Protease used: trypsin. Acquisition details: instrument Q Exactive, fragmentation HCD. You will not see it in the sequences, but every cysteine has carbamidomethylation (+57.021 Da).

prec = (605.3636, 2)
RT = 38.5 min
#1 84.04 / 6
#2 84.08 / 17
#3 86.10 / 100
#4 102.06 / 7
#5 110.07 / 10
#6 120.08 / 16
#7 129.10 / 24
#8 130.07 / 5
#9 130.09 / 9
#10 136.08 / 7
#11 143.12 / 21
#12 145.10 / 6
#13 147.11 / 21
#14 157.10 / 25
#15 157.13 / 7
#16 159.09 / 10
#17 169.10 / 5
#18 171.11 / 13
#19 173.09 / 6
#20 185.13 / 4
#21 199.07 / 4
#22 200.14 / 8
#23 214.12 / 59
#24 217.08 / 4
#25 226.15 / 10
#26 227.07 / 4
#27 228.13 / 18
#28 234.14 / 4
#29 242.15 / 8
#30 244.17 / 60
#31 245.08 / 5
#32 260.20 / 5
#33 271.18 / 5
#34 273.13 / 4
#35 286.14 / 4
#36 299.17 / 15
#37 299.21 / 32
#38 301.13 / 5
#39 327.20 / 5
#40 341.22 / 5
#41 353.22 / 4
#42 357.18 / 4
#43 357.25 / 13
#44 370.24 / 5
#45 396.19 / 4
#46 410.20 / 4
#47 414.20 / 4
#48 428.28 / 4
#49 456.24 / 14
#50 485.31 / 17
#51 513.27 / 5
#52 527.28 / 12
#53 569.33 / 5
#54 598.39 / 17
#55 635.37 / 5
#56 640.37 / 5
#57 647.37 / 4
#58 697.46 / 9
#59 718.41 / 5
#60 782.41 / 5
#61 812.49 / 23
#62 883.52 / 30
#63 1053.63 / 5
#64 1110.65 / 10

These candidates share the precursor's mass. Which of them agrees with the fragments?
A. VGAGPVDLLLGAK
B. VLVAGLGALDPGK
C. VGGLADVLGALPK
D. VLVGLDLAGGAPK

Best fit: C
b and y ions matched: 5 for A, 2 for B, 15 for C and 3 for D.

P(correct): 99%
Ion assignments:
84.08,immonium K-NH3
86.10,immonium L/I
129.10,a2
130.09,y1-NH3
143.12,internal-GL-CO
147.11,y1
157.10,b2
157.13,internal-LA-CO
171.11,internal-GL
185.13,internal-LA
214.12,b3
226.15,y2-H2O
228.13,internal-GGL
242.15,internal-GLA
244.17,y2
286.14,internal-ADV
299.17,internal-GGLA
299.21,a4
327.20,b4
341.22,internal-VLGA
357.18,internal-GLAD
357.25,y3
428.28,y4
485.31,y5
513.27,b6
598.39,y6
697.46,y7
812.49,y8
883.52,y9
1053.63,y11
1110.65,y12